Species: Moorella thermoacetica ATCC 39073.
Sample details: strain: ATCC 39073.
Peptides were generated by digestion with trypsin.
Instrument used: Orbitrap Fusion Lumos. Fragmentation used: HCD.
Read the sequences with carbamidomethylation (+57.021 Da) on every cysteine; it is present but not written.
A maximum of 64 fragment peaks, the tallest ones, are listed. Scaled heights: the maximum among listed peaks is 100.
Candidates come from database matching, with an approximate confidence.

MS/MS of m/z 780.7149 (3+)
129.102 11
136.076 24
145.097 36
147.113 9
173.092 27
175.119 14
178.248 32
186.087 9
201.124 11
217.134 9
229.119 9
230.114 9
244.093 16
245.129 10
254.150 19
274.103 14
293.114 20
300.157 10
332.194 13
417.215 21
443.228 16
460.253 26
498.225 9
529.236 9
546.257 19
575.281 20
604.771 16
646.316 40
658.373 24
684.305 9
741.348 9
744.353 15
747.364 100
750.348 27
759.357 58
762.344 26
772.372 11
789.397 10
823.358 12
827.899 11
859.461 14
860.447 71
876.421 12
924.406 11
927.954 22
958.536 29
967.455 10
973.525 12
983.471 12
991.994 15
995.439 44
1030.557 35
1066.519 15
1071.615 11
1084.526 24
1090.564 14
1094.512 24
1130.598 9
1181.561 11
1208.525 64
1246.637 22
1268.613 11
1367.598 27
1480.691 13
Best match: TAGQQTVDTAVSEGLITADQGQK, carrying a sodium ion in place of a proton (+21.982 Da) at an undetermined site (0.90)
Neutral mass: 2339.123 Da
Ion assignments: 147.11 -> y1 +K, 332.19 -> y3 +GQ, 460.25 -> y4 +Q, 575.28 -> y5 +D, 646.32 -> y6 +A, 747.36 -> y7 +T, 860.45 -> y8 +I, 973.53 -> y9 +L, 1030.56 -> y10 +G, 1246.64 -> y12 +SE, 827.90 -> y16²⁺, 927.95 -> y18²⁺ +TV, 991.99 -> y19²⁺ +Q, 1084.53 -> y21²⁺ +GQ, 173.09 -> b2 +TA, 230.11 -> b3 +G, 823.36 -> b8, 924.41 -> b9 +T, 995.44 -> b10 +A, 1094.51 -> b11 +V, 1367.60 -> b14 +SEG, 1480.69 -> b15 +L, 129.10 -> y1-H2O, 443.23 -> y4-NH3, 983.47 -> y19-NH3²⁺, 145.10 -> a2, 1066.52 -> a11, 186.09 -> int. GQ, 201.12 -> int. TV, 244.09 -> int. DQ, 274.10 -> int. SEG, 300.16 -> int. EGL